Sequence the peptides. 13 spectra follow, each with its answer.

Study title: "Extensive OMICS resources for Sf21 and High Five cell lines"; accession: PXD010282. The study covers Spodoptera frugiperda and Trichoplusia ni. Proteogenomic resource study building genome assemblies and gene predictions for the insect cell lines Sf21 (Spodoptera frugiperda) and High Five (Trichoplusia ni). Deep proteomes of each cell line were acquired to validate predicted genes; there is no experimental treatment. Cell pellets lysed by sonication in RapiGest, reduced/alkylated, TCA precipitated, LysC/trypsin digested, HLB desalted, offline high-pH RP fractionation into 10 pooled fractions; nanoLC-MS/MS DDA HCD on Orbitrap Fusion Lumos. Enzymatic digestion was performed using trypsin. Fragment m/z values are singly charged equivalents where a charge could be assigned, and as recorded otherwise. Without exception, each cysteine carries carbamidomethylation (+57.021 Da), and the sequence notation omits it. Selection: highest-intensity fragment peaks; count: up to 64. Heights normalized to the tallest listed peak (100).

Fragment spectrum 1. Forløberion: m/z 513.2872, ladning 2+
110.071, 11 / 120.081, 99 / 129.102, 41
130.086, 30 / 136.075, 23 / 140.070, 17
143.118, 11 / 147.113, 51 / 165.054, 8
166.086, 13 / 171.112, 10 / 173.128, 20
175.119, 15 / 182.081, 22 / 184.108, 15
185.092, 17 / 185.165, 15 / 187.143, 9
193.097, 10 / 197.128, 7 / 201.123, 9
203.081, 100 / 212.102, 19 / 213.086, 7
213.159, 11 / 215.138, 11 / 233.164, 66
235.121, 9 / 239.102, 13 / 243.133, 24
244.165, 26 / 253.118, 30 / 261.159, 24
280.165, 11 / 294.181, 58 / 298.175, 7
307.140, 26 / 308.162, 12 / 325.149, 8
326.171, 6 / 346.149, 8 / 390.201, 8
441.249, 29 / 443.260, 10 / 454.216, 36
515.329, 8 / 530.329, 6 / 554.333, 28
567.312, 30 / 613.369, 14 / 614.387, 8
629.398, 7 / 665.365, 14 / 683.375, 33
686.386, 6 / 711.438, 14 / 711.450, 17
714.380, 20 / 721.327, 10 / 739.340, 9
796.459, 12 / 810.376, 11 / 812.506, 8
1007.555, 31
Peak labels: Imm-F 120.081; y1-H2O 129.102; y1-NH3 130.086; y1 147.113; b2-H2O 212.102; b2-NH3 213.086; y2 294.181; b3-NH3 326.171; int ELF 390.201; y3 441.249; y4 554.333; b5-H2O 567.312; y5-H2O 665.365; y5 683.375; b6-H2O 714.380; y6 796.459
Putative peptide: QTIELFFK - confident
Calculated monoisotopic mass: 1024.5593 Da; Precursor mass error: +0.5 ppm; Backbone bonds with an ion: 6 of 7; Measured neutral mass: 1024.560 Da; Residues whose order the peaks leave open: Q1-T2

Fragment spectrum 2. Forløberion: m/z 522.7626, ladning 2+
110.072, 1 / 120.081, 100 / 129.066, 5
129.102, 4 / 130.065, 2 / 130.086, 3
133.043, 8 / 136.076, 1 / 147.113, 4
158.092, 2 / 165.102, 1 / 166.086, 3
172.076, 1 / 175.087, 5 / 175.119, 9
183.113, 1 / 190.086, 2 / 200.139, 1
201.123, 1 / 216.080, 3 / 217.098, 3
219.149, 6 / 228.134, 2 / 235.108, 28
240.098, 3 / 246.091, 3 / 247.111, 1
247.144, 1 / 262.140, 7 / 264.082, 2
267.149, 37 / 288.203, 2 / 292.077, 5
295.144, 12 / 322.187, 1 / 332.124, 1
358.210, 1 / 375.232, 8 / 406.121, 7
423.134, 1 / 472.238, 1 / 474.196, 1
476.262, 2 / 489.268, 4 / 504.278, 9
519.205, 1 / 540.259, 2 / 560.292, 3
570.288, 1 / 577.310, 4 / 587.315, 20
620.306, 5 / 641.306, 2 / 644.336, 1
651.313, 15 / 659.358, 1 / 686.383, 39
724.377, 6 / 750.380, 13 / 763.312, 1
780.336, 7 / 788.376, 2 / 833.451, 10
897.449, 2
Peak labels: Imm-F 120.081; y1-NH3 158.092; y1 175.119; int SL-H2O 183.113; int SL 201.123; int FV-CO 219.149; int VM[Oxidation] 247.111; int FV 247.144; a2 267.149; y2 288.203; b2 295.144; y3-NH3 358.210; y3 375.232; y4 504.278; y5-CH4SO 587.315; y5 651.313; y6-CH4SO 686.383; y6 750.380; y7-CH4SO 833.451; y7 897.449
Putative peptide: FFVM[Oxidation]ESLR - confident
Calculated monoisotopic mass: 1043.5110 Da; Precursor mass error: -0.3 ppm; Backbone bonds with an ion: 7 of 7; Measured neutral mass: 1043.511 Da; Residues whose order the peaks leave open: none

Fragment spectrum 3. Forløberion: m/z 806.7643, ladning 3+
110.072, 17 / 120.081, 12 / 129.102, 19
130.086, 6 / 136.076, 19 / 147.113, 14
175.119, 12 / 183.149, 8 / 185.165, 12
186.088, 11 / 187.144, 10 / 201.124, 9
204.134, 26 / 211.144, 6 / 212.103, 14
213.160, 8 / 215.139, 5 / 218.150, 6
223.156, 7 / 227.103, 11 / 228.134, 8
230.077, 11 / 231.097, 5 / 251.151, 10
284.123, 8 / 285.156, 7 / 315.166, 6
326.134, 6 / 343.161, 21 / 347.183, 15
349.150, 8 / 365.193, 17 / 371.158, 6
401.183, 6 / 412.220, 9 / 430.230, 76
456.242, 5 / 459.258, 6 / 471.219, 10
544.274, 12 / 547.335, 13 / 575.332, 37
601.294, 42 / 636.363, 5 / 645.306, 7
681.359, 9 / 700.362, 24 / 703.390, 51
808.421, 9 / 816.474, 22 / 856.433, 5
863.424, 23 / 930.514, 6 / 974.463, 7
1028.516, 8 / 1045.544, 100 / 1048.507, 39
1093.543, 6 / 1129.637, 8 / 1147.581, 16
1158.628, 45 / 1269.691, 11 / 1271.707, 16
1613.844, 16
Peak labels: Imm-H 110.072; y1-H2O 129.102; y1-NH3 130.086; Imm-Y 136.076; y1 147.113; int PI-CO 183.149; int LV-CO 185.165; int GQ 186.088; y2 204.134; int PI 211.144; int NP 212.103; int LV 213.160; a2 223.156; int PE 227.103; int IN 228.134; int ND 230.077; b2 251.151; int PEG 284.123; int VGQ 285.156; y3-H2O 315.166; int LND 343.161; b3-H2O 347.183; int GQY 349.150; b3 365.193; y4-H2O 412.220; y4 430.230; int LNDI 456.242; int QLND 471.219; y5 544.274; a5 547.335; b5 575.332; y6 601.294; b11++ 636.363; int PIQLND 681.359; y7 700.362; b6 703.390; b7 816.474; y8 863.424; b8 930.514; y9-NH3 974.463; b9-NH3 1028.516; b9 1045.544; y10 1048.507; y11 1147.581; b10 1158.628; b11 1271.707
Putative peptide: HINPIQLNDILVGQYVGNPEGK - confident
Calculated monoisotopic mass: 2417.2703 Da; Precursor mass error: +0.3 ppm; Backbone bonds with an ion: 17 of 21; Measured neutral mass: 2417.271 Da; Residues whose order the peaks leave open: H1-I2, P4-I5, G13-Q14, P19-E20

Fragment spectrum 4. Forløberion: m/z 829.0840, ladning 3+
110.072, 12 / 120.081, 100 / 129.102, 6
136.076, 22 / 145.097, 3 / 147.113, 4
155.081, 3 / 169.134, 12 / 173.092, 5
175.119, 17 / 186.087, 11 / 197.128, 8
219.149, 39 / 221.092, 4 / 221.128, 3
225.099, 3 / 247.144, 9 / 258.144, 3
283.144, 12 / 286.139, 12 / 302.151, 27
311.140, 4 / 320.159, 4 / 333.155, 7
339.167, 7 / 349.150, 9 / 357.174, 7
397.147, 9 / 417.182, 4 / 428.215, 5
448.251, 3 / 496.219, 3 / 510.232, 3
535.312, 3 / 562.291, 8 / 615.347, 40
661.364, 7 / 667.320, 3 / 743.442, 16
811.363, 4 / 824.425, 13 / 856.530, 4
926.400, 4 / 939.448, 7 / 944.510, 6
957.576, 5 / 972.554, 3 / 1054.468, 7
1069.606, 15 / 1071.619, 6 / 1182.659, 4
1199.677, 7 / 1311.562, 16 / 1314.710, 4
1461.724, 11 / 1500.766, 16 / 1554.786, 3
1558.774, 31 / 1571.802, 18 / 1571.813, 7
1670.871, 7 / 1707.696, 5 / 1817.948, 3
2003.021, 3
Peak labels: Imm-F 120.081; Imm-Y 136.076; a2 145.097; b2-H2O 155.081; b2 173.092; y1 175.119; int GQ 186.087; int FV-CO 219.149; int YG 221.092; int FV 247.144; int FY-CO 283.144; b3-H2O 302.151; int FY 311.140; b3 320.159; int GQF 333.155; int YGQ 349.150; int FYGQ 496.219; y5 615.347; y6 743.442; y7 856.530; y8 957.576; y9 1071.619; y10-NH3 1182.659; y10 1199.677; y11 1314.710; y13 1500.766; y14-NH3 1554.786; y14 1571.802; y15 1670.871; y16 1817.948; y18 2003.021
Putative peptide: ATFYGQFVAGEDQNTIKPTIER - confident
Calculated monoisotopic mass: 2484.2285 Da; Precursor mass error: +0.7 ppm; Backbone bonds with an ion: 15 of 21; Measured neutral mass: 2484.230 Da; Residues whose order the peaks leave open: A1-T2, G5-Q6, G10-E11, P18-E21

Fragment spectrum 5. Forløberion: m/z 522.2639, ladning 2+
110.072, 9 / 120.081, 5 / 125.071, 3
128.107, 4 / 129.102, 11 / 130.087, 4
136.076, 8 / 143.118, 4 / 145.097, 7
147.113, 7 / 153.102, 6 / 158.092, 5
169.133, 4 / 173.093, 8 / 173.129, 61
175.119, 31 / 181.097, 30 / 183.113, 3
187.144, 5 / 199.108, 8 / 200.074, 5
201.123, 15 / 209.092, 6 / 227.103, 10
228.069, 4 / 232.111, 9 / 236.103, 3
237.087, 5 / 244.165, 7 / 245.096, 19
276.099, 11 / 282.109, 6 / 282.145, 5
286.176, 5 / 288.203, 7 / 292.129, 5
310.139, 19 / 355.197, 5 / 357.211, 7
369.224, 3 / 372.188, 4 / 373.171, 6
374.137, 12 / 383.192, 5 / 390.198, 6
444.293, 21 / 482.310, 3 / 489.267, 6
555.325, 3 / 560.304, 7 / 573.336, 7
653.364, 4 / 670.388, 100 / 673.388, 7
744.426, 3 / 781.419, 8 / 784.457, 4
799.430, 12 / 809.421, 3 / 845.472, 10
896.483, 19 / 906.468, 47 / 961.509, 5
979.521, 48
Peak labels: y1-NH3 158.092; y1 175.119; b2-CH4SO 181.097; b2 245.096; y2 288.203; b3-CH4SO 310.139; b3 374.137; int PEGV 383.192; y4 444.293; y5-H2O 555.325; y5 573.336; y6-NH3 653.364; y6 670.388; y7-H2O 781.419; y7 799.430; y8 896.483
Putative peptide: M[Oxidation]PEPEGVLR - confident
Calculated monoisotopic mass: 1042.5117 Da; Precursor mass error: +1.5 ppm; Backbone bonds with an ion: 7 of 8; Measured neutral mass: 1042.513 Da; Residues whose order the peaks leave open: G6-V7

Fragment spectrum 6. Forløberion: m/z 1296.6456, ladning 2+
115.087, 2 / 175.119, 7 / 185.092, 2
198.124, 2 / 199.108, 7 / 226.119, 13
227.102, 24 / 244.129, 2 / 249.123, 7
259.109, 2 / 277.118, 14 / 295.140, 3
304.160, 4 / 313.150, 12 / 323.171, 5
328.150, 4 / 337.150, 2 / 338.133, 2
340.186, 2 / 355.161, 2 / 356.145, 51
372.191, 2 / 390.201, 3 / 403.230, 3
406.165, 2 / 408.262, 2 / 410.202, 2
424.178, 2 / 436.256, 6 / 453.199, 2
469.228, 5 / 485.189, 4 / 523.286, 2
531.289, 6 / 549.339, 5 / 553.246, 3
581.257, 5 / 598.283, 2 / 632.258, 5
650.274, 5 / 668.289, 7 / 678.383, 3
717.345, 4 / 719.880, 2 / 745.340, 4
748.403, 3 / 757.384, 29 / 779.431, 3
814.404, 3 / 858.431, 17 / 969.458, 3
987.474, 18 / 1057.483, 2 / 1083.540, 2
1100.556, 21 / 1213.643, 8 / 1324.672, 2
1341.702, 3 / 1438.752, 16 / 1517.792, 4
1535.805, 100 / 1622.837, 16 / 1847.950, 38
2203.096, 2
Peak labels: y1 175.119; int SP 185.092; int PQ-CO 198.124; int TP 199.108; int PQ 226.119; int PE 227.102; a2 249.123; b2-H2O 259.109; b2 277.118; int PQS-H2O 295.140; y2 304.160; int PQS 313.150; int PPQ 323.171; int ETP 328.150; int EPQ-H2O 337.150; int PEE-H2O 338.133; int LPE 340.186; int EPQ 355.161; int PEE 356.145; b3-H2O 372.191; b3 390.201; y3 403.230; int PQSP 410.202; int PPQI 436.256; int PEEP 453.199; int LPEE 469.228; y4 531.289; int PPQII 549.339; int PEEPQ 581.257; b5-H2O 598.283; int PEEPQS 668.289; int PPQIIE 678.383; a6 717.345; y12++ 719.880; b6 745.340; y6 757.384; y7 858.431; y8-H2O 969.458; y8 987.474; b9 1057.483; y9-NH3 1083.540; y9 1100.556; y10 1213.643; y11-NH3 1324.672; y11 1341.702; y12 1438.752; y13-H2O 1517.792; y13 1535.805; y14 1622.837; y16 1847.950; y19 2203.096
Putative peptide: EFLPEEPQSPPQIIETPEQVER - confident
Calculated monoisotopic mass: 2591.2755 Da; Precursor mass error: +0.4 ppm; Backbone bonds with an ion: 16 of 21; Measured neutral mass: 2591.277 Da; Residues whose order the peaks leave open: E1-F2, P4-E6, P7-Q8, P17-E18

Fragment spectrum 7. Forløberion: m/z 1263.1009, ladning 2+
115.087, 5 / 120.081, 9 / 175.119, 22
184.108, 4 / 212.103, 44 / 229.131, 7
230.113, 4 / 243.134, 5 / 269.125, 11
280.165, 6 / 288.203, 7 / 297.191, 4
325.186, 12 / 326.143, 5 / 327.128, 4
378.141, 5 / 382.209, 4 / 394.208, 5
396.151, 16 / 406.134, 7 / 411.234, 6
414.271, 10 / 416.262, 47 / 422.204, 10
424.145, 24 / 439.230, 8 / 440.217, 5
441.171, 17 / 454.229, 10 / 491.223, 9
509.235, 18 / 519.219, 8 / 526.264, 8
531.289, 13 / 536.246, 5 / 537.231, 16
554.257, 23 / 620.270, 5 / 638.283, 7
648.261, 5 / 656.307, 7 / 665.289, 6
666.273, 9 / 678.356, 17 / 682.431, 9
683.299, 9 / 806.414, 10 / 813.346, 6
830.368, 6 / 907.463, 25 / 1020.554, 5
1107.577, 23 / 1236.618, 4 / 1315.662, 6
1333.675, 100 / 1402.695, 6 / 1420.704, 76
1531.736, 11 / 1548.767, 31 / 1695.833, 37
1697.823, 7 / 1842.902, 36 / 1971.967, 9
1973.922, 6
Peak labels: Imm-F 120.081; y1 175.119; int PN-CO 184.108; int PN 212.103; int TQ 230.113; int IE 243.134; int GPN 269.125; y2 288.203; int PNI 325.186; b4 327.128; int GPNI 382.209; y3 416.262; b5-NH3 424.145; b5 441.171; int PNIE 454.229; int QFDQ 519.219; a6 526.264; y4 531.289; b6-H2O 536.246; b6-NH3 537.231; b6 554.257; b7-H2O 665.289; b7-NH3 666.273; y5 678.356; b7 683.299; y6 806.414; b8-NH3 813.346; b8 830.368; y7 907.463; y8 1020.554; y9 1107.577; y10 1236.618; y11-H2O 1315.662; y11 1333.675; y12-H2O 1402.695; y12 1420.704; y13-NH3 1531.736; y13 1548.767; y14 1695.833; y15 1842.902
Putative peptide: DGGPNIEFFQSPESLTQFDQIR - confident
Calculated monoisotopic mass: 2524.1870 Da; Precursor mass error: +0.1 ppm; Backbone bonds with an ion: 18 of 21; Measured neutral mass: 2524.187 Da; Residues whose order the peaks leave open: D1-P4

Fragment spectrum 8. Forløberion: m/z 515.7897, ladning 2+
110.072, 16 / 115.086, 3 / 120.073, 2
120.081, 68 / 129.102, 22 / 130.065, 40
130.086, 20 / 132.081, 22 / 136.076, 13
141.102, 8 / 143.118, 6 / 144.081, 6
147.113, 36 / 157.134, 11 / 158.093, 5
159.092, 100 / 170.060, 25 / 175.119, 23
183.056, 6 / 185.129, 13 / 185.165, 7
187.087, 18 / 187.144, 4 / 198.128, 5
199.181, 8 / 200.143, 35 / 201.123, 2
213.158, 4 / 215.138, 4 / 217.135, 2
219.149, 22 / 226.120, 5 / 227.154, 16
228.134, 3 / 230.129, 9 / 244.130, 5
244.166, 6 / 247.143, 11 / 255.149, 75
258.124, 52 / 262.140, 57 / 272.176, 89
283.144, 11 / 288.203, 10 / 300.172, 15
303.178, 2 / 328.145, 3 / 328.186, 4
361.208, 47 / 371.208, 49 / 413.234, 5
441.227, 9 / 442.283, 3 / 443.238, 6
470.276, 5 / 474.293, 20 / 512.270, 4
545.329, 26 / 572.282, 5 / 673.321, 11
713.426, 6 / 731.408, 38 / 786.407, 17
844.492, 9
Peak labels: y1-H2O 129.102; y1-NH3 130.086; y1 147.113; Imm-W 159.092; y2-H2O 244.130; y2 262.140; a2 272.176; b2 300.172; int IVD 328.186; y3 361.208; int LWA 371.208; int WAIV 470.276; y4 474.293; y5 545.329; y6 731.408; y7 844.492
Putative peptide: WLWAIVDK - confident
Calculated monoisotopic mass: 1029.5648 Da; Precursor mass error: +0.1 ppm; Backbone bonds with an ion: 7 of 7; Measured neutral mass: 1029.565 Da; Residues whose order the peaks leave open: none

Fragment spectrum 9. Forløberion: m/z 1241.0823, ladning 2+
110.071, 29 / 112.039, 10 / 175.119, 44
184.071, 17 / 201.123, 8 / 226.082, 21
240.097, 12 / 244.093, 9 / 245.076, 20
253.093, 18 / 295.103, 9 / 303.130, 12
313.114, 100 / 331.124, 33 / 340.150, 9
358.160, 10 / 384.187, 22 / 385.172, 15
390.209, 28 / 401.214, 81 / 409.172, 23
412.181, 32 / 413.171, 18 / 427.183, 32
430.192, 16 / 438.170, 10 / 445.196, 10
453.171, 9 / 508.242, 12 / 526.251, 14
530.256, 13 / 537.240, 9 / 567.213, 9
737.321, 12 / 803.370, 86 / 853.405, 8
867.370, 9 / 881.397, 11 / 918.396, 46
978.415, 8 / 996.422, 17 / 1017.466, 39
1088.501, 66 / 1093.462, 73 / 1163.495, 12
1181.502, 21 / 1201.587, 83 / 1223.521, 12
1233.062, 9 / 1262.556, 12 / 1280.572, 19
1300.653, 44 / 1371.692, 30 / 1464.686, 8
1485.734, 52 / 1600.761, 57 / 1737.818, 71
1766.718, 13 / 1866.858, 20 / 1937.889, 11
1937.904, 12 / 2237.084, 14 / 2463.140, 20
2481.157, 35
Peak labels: Imm-H 110.071; y1 175.119; int LS 201.123; b2 245.076; int HD 253.093; b3-H2O 340.150; b3 358.160; y3-NH3 384.187; y3 401.214; b4-H2O 427.183; int HDNA 438.170; b4 445.196; int AEHD 453.171; b5-H2O 526.251; y4 530.256; y6 803.370; a8 853.405; b8 881.397; y7 918.396; b9-H2O 978.415; b9 996.422; y8 1017.466; y9 1088.501; b11-H2O 1163.495; b11 1181.502; y10 1201.587; b12-H2O 1262.556; b12 1280.572; y11 1300.653; y12 1371.692; b14 1464.686; y13 1485.734; y14 1600.761; y15 1737.818; y16 1866.858; y17 1937.904; y20 2237.084; prec 2481.157
Putative peptide: EDLSVAEHDNAVLAVDCLEPER - confident
Calculated monoisotopic mass: 2480.1489 Da; Precursor mass error: +0.4 ppm; Backbone bonds with an ion: 18 of 21; Measured neutral mass: 2480.150 Da; Residues whose order the peaks leave open: E1-D2, C17-L18, P20-E21

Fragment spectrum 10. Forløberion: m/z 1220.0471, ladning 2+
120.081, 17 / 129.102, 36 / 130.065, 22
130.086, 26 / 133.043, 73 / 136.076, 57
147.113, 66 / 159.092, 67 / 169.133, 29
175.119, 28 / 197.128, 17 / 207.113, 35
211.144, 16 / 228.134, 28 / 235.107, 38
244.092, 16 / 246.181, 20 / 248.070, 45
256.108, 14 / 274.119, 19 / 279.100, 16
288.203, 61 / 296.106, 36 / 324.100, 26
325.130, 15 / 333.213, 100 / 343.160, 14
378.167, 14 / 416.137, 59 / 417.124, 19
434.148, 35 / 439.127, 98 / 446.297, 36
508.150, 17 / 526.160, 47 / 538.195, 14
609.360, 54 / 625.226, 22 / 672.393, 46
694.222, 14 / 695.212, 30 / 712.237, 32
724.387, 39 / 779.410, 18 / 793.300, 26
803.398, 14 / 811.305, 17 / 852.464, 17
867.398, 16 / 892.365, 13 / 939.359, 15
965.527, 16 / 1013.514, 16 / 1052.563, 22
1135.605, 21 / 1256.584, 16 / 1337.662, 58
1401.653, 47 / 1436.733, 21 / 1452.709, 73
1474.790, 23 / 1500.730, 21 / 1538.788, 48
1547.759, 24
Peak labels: y1-H2O 129.102; y1-NH3 130.086; Imm-C(cam) 133.043; Imm-Y 136.076; y1 147.113; Imm-W 159.092; y2 246.181; b2-H2O 256.108; b2 274.119; y3 333.213; int DVQ 343.160; int YDV 378.167; b3-H2O 416.137; b3 434.148; int CYD 439.127; y4 446.297; int SCYD 526.160; int CYDV 538.195; y5 609.360; b5-H2O 694.222; b5 712.237; y6 724.387; b6-H2O 793.300; b6 811.305; b7 939.359; y8 965.527; y9 1052.563; y10-CH4SO 1135.605; y12-CH4SO 1337.662; y12 1401.653; y13-CH4SO 1436.733; y13 1500.730
Putative peptide: WSCYDVQVSDM[Oxidation]SLQDYISVK - confident
Calculated monoisotopic mass: 2438.0770 Da; Precursor mass error: +1.1 ppm; Backbone bonds with an ion: 14 of 19; Measured neutral mass: 2438.080 Da; Residues whose order the peaks leave open: W1-S2, Y4-D5, S9-M11, L13-Q14

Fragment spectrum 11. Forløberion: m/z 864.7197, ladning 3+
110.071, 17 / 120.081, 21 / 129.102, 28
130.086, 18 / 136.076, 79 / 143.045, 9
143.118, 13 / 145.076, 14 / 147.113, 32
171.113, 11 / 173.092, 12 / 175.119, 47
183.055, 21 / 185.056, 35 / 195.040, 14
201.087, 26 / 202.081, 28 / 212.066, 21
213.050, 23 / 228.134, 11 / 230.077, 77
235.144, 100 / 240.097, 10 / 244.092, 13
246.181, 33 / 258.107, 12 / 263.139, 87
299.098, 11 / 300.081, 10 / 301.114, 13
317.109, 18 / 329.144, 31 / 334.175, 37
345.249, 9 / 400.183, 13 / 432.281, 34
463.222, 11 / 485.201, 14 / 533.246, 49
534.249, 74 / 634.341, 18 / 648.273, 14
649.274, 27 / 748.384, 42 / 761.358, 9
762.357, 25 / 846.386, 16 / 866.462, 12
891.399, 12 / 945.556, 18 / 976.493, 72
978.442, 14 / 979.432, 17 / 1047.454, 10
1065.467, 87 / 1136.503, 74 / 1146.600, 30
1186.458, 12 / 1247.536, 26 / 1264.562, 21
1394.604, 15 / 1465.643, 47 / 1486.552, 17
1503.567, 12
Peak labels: Imm-H 110.071; Imm-F 120.081; y1-H2O 129.102; y1-NH3 130.086; y1 147.113; a2 202.081; b2-H2O 212.066; b2-NH3 213.050; b2 230.077; y2 246.181; b3-H2O 299.098; b3-NH3 300.081; int NEG 301.114; b3 317.109; y3 345.249; y4 432.281; y6 634.341; y7 748.384; y8-NH3 846.386; y9 976.493; y11 1146.600; b14-NH3 1486.552; b14 1503.567
Putative peptide: DNSGSNQEHSFNEGLLDNSDSVVK - probable
Calculated monoisotopic mass: 2591.1372 Da; Precursor mass error: +0.0 ppm; Backbone bonds with an ion: 11 of 23; Measured neutral mass: 2591.137 Da; Residues whose order the peaks leave open: D1-N2, G4-E13, L16-D17, S19-D20

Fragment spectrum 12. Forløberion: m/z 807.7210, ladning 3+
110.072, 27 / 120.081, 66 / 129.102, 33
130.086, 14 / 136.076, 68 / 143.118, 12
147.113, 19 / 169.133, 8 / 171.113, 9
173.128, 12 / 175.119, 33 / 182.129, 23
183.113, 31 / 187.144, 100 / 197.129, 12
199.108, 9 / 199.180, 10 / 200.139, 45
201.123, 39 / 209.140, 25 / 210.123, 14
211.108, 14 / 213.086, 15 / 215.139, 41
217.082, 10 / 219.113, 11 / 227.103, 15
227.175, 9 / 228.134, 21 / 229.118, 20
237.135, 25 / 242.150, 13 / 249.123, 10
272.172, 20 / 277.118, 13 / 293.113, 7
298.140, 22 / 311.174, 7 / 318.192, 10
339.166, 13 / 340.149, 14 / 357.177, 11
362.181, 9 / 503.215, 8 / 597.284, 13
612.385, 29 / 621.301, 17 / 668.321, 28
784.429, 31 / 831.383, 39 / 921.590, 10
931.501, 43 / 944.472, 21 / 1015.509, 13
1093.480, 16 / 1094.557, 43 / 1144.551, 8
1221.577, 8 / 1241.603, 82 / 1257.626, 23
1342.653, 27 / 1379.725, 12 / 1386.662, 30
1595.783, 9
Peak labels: Imm-H 110.072; Imm-F 120.081; Imm-Y 136.076; int GL-CO 143.118; int GL 171.113; y1 175.119; a2 187.144; b2-H2O 197.129; int TP 199.108; b2 215.139; int TD 217.082; int AF 219.113; int PE 227.103; int GLA 242.150; int FE-CO 249.123; int FE 277.118; int PEA 298.140; y5 597.284; y11++ 621.301; y6 668.321; y7 831.383; y8 944.472; y9 1015.509; y10 1144.551; y11 1241.603; y12 1342.653
Putative peptide: TLTDMGLAFETPEALYANGNHR - probable
Calculated monoisotopic mass: 2420.1431 Da; Precursor mass error: -0.8 ppm; Backbone bonds with an ion: 10 of 21; Measured neutral mass: 2420.141 Da; Residues whose order the peaks leave open: T1-L2, T3-E10, N18-H21

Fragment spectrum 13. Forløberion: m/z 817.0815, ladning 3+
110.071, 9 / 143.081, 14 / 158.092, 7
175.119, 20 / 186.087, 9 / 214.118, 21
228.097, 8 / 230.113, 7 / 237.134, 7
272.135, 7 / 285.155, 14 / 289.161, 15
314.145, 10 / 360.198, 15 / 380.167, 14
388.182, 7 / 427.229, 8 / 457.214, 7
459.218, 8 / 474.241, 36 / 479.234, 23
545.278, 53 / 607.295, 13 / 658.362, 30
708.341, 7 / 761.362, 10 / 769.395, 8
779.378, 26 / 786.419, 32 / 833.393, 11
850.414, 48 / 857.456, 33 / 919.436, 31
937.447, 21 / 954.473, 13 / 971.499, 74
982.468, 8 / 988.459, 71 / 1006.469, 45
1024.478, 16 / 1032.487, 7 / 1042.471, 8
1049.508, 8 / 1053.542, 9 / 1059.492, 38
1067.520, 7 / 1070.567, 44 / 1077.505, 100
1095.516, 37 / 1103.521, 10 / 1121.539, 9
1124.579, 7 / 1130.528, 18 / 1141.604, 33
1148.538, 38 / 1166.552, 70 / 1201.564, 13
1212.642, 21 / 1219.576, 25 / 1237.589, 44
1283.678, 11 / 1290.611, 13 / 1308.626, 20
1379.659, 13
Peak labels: Imm-H 110.071; int AA 143.081; y1-NH3 158.092; y1 175.119; int NA 186.087; int VN 214.118; int QT 230.113; int HV 237.134; y2-NH3 272.135; int AVN 285.155; y2 289.161; int NAQ 314.145; y3 360.198; b3 380.167; int NAQI 427.229; y4-NH3 457.214; y4 474.241; b4 479.234; y5 545.278; b5 607.295; y6 658.362; b6 708.341; b7-H2O 761.362; y7-NH3 769.395; b7 779.378; y7 786.419; b8-NH3 833.393; b8 850.414; y8 857.456; b9-H2O 919.436; b9 937.447; y9-NH3 954.473; y9 971.499; b10-H2O 1006.469; b10 1024.478; y10-NH3 1053.542; a11 1067.520; y10 1070.567; b11-H2O 1077.505; b11 1095.516; y11-NH3 1124.579; y11 1141.604; b12-H2O 1148.538; b12 1166.552; y12 1212.642; b13-H2O 1219.576; b13 1237.589; y13 1283.678; b14-H2O 1290.611; b14 1308.626; b15 1379.659
Putative peptide: NQHVQTAASSAAAAAVNAQIANANR - confident
Calculated monoisotopic mass: 2448.2218 Da; Precursor mass error: +0.4 ppm; Backbone bonds with an ion: 22 of 24; Measured neutral mass: 2448.223 Da; Residues whose order the peaks leave open: N1-H3